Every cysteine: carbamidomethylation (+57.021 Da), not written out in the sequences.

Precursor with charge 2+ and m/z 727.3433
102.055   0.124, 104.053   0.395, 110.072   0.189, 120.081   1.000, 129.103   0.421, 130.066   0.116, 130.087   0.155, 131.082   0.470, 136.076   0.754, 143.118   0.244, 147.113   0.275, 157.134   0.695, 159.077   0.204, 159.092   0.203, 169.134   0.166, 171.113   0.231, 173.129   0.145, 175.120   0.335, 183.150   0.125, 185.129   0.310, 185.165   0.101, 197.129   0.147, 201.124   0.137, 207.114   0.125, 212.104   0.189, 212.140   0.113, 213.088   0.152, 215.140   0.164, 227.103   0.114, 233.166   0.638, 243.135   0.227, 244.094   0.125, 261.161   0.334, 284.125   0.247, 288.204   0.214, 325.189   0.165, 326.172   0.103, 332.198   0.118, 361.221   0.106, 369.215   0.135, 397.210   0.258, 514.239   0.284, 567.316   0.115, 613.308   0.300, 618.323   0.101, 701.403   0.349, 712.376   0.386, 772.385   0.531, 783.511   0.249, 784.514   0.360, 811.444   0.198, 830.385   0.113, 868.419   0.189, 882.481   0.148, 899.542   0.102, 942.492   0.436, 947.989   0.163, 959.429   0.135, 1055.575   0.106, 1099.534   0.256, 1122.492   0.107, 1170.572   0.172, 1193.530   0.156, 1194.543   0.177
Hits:
* IFAYEYNGYWK: moderate
* LFAYEYNGYWK: very low
Precursor neutral mass: 1452.672 Da
Annotation (best match): 102.055 [Imm-E], 120.081 [Imm-F], 129.103 [y1-H2O], 130.087 [y1-NH3], 136.076 [Imm-Y], 147.113 [y1], 159.092 [Imm-W], 233.166 [a2], 261.161 [b2], 332.198 [b3], 830.385 [y6], 959.429 [y7], 1122.492 [y8], 1193.530 [y9], 1194.543 [y9 isotope]

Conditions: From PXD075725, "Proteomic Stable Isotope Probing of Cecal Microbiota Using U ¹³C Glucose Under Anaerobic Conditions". Experimental condition: organism: mouse cecal microbiota; treatment: 100% U-13C glucose labelling; medium: deoxygenated M9 medium with 0.3 g/L sodium thioglycolate; setting: anaerobic incubation. Proteins were subjected to digestion with trypsin. Instrument: Orbitrap Fusion Lumos (fragmentation by HCD).